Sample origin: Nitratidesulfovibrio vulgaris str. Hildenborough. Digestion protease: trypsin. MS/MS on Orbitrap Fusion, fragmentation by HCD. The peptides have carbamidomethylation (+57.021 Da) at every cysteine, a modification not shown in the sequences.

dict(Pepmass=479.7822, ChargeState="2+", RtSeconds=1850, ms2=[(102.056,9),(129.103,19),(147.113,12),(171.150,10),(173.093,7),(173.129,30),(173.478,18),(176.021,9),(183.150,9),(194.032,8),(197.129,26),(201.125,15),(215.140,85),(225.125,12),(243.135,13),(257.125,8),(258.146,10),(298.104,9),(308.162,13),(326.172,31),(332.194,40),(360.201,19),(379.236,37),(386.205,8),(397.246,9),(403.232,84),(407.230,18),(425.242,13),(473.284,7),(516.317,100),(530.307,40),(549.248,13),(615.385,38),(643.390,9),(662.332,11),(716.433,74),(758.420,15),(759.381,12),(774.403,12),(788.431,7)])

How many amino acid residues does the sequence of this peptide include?
Residue count: 9.

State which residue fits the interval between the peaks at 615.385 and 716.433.
Delta = 101.048; match: threonine (T) (residue mass 101.048).

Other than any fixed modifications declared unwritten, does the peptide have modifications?
No, none to report.

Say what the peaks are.
y5: 516.32
a2: 215.14
y4: 403.23
y7: 716.43
y3: 332.19
y6: 615.39
b3-18: 326.17
TV-28 internal: 173.13
y1-18: 129.10
TV internal: 201.13
b4-18: 425.24
b2: 243.14
b2-18: 225.13
y1: 147.11
y2-17: 258.15
a1: 102.06
AGQ internal: 257.13
y4-17: 386.21

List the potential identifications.
ELTVIAGQK (prob. 99%)

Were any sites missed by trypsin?
It has none.

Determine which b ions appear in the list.
b2.

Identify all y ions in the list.
y1, y3, y4, y5, y6 and y7.

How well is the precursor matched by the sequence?
The calculated value is m/z 479.7820, and the resulting error is +0.4 ppm.